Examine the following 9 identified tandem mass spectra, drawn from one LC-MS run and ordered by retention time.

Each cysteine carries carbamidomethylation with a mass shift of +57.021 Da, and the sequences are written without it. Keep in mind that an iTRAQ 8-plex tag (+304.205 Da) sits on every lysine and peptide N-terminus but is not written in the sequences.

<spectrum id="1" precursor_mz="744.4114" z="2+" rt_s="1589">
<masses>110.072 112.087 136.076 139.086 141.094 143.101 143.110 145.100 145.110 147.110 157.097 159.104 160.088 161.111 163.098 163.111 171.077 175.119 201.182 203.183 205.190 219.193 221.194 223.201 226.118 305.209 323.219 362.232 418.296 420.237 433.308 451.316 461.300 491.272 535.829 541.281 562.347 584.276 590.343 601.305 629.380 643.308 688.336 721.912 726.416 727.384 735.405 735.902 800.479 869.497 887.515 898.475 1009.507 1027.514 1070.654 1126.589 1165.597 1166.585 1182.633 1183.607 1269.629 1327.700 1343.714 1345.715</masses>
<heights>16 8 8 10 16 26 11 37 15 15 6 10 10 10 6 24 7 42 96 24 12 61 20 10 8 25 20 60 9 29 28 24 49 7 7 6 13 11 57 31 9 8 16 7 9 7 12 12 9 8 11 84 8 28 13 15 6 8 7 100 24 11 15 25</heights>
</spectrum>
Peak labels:
ion	m/z
y1	175.119
y6	601.305
y7	688.336
y9	898.475
y10	1027.514
y11	1126.589
b1	362.232
b2	461.300
b3	590.343
b5	800.479
b6	887.515
y6-NH3	584.276
y10-H2O	1009.507
b6-H2O	869.497
a2	433.308
a3	562.347
prec-H2O++	735.405
prec-NH3++	735.902
R-NH3 immonium	112.087
Match: GVEPLSPGSQGR 0.99
Theoretical neutral mass: 1486.8047 Da | Explained intensity: 37% | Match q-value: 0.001 | Order not fixed by the main ion series: P4-L5, P7-G11

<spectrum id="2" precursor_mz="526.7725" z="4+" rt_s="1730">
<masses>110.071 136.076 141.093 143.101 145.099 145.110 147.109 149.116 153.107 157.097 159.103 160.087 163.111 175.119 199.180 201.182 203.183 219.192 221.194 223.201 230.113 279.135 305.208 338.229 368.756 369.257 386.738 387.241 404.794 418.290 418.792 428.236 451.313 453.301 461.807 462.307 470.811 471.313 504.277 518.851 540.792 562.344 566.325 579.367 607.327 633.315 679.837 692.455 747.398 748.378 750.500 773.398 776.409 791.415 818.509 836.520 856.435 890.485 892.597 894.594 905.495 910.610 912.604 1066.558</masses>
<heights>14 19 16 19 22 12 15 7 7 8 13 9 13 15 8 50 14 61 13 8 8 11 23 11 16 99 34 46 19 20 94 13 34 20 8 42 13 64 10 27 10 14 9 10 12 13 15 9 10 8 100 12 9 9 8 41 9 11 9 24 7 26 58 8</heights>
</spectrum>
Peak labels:
ion	m/z
y1	175.119
y4	504.277
y5	633.315
b4++	428.236
b6++	540.792
b8++	679.837
H immonium	110.071
Y immonium	136.076
intact tag	305.208
Match: RHQEPQYDIEEISR 0.90
Theoretical neutral mass: 2103.0652 Da | Explained intensity: 9% | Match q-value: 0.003 | Order not fixed by the main ion series: R1-E4, P5-Q6, Y7-D8, E11-S13

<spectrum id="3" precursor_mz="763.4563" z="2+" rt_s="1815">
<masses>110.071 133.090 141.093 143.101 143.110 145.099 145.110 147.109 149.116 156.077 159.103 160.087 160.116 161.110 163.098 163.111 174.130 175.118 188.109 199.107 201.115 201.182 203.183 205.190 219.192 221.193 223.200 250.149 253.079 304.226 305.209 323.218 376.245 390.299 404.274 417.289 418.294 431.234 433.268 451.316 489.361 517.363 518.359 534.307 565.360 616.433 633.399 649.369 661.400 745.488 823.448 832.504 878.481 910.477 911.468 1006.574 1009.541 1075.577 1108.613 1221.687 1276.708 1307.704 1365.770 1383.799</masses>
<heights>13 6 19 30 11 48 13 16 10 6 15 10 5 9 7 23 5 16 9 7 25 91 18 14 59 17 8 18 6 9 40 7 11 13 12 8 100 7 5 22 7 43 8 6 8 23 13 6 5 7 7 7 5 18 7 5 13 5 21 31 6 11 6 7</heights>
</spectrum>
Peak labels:
ion	m/z
y1	451.316
y2	565.360
y4	823.448
y5	910.477
y6	1009.541
y7	1108.613
b1	418.294
b2	517.363
b3	616.433
b5	832.504
b7	1075.577
a1	390.299
a2	489.361
intact tag	305.209
Match: LVVSEENK 0.99
Theoretical neutral mass: 1524.8973 Da | Explained intensity: 31% | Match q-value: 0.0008 | Order not fixed by the main ion series: none

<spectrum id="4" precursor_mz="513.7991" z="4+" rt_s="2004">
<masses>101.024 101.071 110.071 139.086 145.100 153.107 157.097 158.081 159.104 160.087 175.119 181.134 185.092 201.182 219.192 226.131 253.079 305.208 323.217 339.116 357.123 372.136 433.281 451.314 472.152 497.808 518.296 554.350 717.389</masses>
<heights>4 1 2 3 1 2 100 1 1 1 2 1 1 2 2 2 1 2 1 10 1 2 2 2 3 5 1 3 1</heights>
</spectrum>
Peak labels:
ion	m/z
y1	175.119
y4	518.296
y6	717.389
b2++	433.281
b3++	497.808
b4++	554.350
Q immonium	101.071
Match: QKELVEAQETIR 0.90
Theoretical neutral mass: 2051.1836 Da | Explained intensity: 10% | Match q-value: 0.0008 | Order not fixed by the main ion series: Q1-K2, V5-E6, A7-Q8, E9-I11

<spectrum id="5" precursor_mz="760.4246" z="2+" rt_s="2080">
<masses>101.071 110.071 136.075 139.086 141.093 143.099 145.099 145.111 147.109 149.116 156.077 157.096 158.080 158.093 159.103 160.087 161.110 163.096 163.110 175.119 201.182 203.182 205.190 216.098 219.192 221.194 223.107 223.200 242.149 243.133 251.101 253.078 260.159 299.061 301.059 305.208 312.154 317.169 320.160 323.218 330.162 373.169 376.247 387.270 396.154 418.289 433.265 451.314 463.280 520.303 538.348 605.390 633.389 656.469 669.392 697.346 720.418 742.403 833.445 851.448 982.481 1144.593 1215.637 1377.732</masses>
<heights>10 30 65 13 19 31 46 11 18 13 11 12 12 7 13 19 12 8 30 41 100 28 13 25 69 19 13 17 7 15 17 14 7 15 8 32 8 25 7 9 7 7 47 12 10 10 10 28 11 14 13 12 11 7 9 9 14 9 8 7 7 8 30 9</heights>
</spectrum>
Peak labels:
ion	m/z
y1	451.314
y2	538.348
y3	669.392
y8	1144.593
b1	376.247
b2	463.280
b3	520.303
b4	633.389
b5	720.418
b6	851.448
b7	982.481
b6-H2O	833.445
a4	605.390
Match: ASGLSMMSK 0.90
Theoretical neutral mass: 1518.8359 Da | Explained intensity: 16% | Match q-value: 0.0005 | Order not fixed by the main ion series: none

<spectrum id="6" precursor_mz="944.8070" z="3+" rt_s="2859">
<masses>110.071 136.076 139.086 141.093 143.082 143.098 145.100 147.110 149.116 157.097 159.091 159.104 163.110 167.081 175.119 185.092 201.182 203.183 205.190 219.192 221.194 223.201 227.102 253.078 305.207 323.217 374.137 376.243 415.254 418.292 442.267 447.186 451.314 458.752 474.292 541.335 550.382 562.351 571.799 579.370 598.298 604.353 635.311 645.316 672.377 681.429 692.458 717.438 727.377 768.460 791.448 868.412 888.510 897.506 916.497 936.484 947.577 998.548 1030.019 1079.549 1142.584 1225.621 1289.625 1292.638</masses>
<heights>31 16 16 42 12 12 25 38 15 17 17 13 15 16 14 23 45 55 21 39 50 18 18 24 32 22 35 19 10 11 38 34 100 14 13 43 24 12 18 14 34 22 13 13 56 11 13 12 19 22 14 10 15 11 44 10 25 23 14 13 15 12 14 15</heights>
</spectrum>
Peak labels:
ion	m/z
y1	451.314
y2	550.382
y3	681.429
y4	768.460
y5	897.506
y6	998.548
b1	442.267
b2	541.335
b3	672.377
b5	916.497
b5++	458.752
b7	1142.584
b7++	571.799
b8	1289.625
b8++	645.316
b12++	868.412
y8-NH3++	598.298
b8-CH4SO	1225.621
PEM(+15.99) internal	374.137
PSFD internal	447.186
H immonium	110.071
Match: HVMPFPEM(+15.99)PSFDVTESMVK 0.99
Theoretical neutral mass: 2831.4158 Da | Explained intensity: 41% | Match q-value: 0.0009 | Order not fixed by the main ion series: P4-F5, P6-E7, P9-D12

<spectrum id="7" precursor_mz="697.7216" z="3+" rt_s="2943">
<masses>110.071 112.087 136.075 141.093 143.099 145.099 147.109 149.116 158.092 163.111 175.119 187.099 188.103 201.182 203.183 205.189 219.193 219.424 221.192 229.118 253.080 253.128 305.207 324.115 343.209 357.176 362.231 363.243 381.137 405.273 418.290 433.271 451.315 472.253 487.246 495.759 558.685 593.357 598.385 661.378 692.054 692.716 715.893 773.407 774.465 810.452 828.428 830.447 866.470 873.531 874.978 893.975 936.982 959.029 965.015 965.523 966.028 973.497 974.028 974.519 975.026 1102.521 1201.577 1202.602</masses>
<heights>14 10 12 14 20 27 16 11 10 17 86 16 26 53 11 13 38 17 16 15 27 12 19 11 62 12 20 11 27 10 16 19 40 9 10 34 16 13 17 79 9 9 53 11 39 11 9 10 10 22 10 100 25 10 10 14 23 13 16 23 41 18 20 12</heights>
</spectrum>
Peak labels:
ion	m/z
y1	175.119
y3	343.209
y4	472.253
y8++	495.759
y12++	715.893
y13++	773.407
b1	362.231
b2	433.271
b4	661.378
b5	774.465
b6	873.531
b12++	810.452
b13++	874.978
b15++	959.029
y1-NH3	158.092
y8-NH3	973.497
y8-NH3++	487.246
y9-NH3	1102.521
y10-NH3	1201.577
b13-NH3++	866.470
a2	405.273
prec-NH3+++	692.054
R-NH3 immonium	112.087
Match: GALDIVVENTFREPAR 0.99
Theoretical neutral mass: 2090.1427 Da | Explained intensity: 40% | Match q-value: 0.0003 | Order not fixed by the main ion series: V7-E8, N9-R12, P14-A15

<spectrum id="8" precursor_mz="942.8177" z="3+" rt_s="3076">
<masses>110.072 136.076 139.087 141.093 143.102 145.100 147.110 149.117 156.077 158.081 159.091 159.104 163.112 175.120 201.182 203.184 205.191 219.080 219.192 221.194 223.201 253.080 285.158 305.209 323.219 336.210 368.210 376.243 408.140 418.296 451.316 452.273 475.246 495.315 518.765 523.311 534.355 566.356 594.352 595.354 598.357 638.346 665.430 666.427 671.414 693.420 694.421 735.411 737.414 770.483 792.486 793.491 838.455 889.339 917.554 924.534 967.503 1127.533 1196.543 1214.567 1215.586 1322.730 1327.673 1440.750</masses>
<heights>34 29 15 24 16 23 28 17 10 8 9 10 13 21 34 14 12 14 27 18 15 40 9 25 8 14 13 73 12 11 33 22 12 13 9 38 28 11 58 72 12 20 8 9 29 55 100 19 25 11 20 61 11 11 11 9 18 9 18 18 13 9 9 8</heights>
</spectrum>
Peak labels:
ion	m/z
y1	451.316
y2	598.357
y3	735.411
y3++	368.210
b3	638.346
b4	737.414
b5	838.455
b6	967.503
b7	1127.533
b8	1214.567
b10	1440.750
y2-CH4SO	534.355
y3-CH4SO	671.414
y3-CH4SO++	336.210
y4-CH4SO	770.483
y5-CH4SO	917.554
b8-H2O	1196.543
LGN internal	285.158
H immonium	110.072
Y immonium	136.076
Match: FGEVTECSILGNYAFVHM(+15.99)K 0.99
Theoretical neutral mass: 2825.4342 Da | Explained intensity: 26% | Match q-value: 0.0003 | Order not fixed by the main ion series: F1-E3, G11-V16

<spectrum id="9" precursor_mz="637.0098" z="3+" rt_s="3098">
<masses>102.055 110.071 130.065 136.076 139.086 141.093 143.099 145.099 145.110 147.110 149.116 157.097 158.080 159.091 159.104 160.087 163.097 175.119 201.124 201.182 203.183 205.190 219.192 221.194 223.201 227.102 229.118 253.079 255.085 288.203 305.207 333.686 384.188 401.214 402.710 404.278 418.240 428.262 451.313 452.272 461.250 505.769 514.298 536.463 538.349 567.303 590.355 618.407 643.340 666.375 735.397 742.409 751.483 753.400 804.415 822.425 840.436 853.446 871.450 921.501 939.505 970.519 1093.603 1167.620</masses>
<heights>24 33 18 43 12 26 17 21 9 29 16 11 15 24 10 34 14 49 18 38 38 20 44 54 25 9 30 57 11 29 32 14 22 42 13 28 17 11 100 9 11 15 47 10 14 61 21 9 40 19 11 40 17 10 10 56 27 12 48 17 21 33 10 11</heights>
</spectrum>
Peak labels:
ion	m/z
y1	175.119
y3	401.214
y4	514.298
y5	643.340
y6	742.409
y7	871.450
y8	970.519
b2	567.303
b3	666.375
b4	753.400
b5	840.436
b6	939.505
b8	1167.620
y3-NH3	384.188
y7-H2O	853.446
b4-H2O	735.397
b5-H2O	822.425
b6-H2O	921.501
E immonium	102.055
Match: FDVSSVVEVELPER 0.99
Theoretical neutral mass: 1908.0147 Da | Explained intensity: 36% | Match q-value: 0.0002 | Order not fixed by the main ion series: F1-D2, P12-E13

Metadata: The sample was sourced from Penaeus vannamei. Conditions of this sample: material: hepatopancreas; treatment: white spot syndrome virus infection; time: 12 h post infection. Protein cleavage by trypsin. Spectrometer: Q Exactive HF.